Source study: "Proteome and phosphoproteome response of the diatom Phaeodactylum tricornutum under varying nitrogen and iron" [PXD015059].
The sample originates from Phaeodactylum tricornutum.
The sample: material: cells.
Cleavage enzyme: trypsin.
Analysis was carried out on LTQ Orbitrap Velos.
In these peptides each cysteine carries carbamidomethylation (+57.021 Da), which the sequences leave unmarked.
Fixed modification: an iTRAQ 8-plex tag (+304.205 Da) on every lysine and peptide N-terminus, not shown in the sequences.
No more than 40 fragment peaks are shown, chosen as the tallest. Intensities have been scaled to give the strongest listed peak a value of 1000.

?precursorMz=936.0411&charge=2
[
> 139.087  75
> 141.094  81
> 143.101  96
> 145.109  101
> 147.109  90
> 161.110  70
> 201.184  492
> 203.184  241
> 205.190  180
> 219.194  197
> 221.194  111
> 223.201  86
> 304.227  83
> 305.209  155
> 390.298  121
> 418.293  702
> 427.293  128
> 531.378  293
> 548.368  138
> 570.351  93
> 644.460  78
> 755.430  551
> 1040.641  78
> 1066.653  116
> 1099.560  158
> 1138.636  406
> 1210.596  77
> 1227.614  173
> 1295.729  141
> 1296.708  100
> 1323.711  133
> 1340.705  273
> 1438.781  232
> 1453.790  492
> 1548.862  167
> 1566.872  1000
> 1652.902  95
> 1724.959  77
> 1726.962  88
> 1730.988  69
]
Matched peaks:
| m/z | ion |
|---|---|
| 548.368 | y2 +PK |
| 1099.560 | y7 |
| 1227.614 | y8 +Q |
| 1340.705 | y9 +I |
| 1453.790 | y10 +L |
| 418.293 | b1 +L |
| 531.378 | b2 +L |
| 644.460 | b3 +I |
| 1138.636 | b7 |
| 1323.711 | b9 +AN |
| 1210.596 | y8-NH3 |
| 390.298 | a1 |
| 305.209 | cleaved tag |
Possible identities:
1. LLIQTQDANPK plus a sodium ion in place of a proton (+21.982 Da), site not determined: 0.90
Organism: Phaeodactylum tricornutum
Measured neutral mass: 1870.068 Da